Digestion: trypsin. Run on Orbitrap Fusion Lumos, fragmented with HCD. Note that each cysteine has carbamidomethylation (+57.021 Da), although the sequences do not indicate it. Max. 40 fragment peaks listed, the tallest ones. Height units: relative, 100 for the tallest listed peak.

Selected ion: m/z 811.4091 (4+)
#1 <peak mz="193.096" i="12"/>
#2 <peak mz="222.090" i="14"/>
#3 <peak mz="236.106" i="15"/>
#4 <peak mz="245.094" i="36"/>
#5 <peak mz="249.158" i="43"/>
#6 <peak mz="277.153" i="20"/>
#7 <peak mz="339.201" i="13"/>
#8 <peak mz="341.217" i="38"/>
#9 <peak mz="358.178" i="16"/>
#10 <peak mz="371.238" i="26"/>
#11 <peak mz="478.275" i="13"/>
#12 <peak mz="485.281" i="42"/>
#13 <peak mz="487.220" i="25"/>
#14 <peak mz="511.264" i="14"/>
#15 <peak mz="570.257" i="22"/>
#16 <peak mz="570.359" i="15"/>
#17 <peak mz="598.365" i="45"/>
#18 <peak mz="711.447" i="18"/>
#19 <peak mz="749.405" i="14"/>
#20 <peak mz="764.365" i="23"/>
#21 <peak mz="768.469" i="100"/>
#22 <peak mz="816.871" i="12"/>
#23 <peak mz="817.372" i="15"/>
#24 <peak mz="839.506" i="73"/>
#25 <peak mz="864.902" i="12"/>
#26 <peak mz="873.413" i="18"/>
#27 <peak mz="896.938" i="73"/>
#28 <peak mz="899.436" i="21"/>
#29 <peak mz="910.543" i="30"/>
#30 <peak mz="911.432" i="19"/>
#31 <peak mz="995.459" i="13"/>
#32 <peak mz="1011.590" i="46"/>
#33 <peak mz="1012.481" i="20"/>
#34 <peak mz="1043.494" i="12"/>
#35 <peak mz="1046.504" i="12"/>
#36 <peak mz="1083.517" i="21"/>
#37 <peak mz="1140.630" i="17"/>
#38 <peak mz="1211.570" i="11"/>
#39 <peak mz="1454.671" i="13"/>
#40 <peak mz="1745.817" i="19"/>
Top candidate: YPHLPYQFQASENGLPM(+15.99)IETAAGLLNPVR, probability 99%
PTMs: oxidation on M17
Monoisotopic mass: 3241.6230 Da
Explained intensity: 66%
Bond coverage: 15 of 28
Measured neutral mass: 3241.607 Da
Stretches of unproven order: Y1-L4, P5-Q7, Q9-G14, P16-M17, P27-R29
Fragment assignments:
#1 <peak mz="193.096" i="12"/> "?"
#2 <peak mz="222.090" i="14"/> "?"
#3 <peak mz="236.106" i="15"/> "?"
#4 <peak mz="245.094" i="36"/> "int PM(+15.99)"
#5 <peak mz="249.158" i="43"/> "?"
#6 <peak mz="277.153" i="20"/> "?"
#7 <peak mz="339.201" i="13"/> "?"
#8 <peak mz="341.217" i="38"/> "int LLN"
#9 <peak mz="358.178" i="16"/> "int LPM(+15.99)"
#10 <peak mz="371.238" i="26"/> "y3"
#11 <peak mz="478.275" i="13"/> "?"
#12 <peak mz="485.281" i="42"/> "y4"
#13 <peak mz="487.220" i="25"/> "int PM(+15.99)IE"
#14 <peak mz="511.264" i="14"/> "b4"
#15 <peak mz="570.257" i="22"/> "?"
#16 <peak mz="570.359" i="15"/> "?"
#17 <peak mz="598.365" i="45"/> "y5"
#18 <peak mz="711.447" i="18"/> "y6"
#19 <peak mz="749.405" i="14"/> "y14^2"
#20 <peak mz="764.365" i="23"/> "?"
#21 <peak mz="768.469" i="100"/> "y7"
#22 <peak mz="816.871" i="12"/> "b14^2"
#23 <peak mz="817.372" i="15"/> "b14^2 isotope"
#24 <peak mz="839.506" i="73"/> "y8"
#25 <peak mz="864.902" i="12"/> "b15-NH3^2"
#26 <peak mz="873.413" i="18"/> "b15^2"
#27 <peak mz="896.938" i="73"/> "?"
#28 <peak mz="899.436" i="21"/> "b7"
#29 <peak mz="910.543" i="30"/> "y9"
#30 <peak mz="911.432" i="19"/> "?"
#31 <peak mz="995.459" i="13"/> "b17^2"
#32 <peak mz="1011.590" i="46"/> "y10"
#33 <peak mz="1012.481" i="20"/> "?"
#34 <peak mz="1043.494" i="12"/> "b18-NH3^2"
#35 <peak mz="1046.504" i="12"/> "b8"
#36 <peak mz="1083.517" i="21"/> "?"
#37 <peak mz="1140.630" i="17"/> "y11"
#38 <peak mz="1211.570" i="11"/> "?"
#39 <peak mz="1454.671" i="13"/> "?"
#40 <peak mz="1745.817" i="19"/> "b15"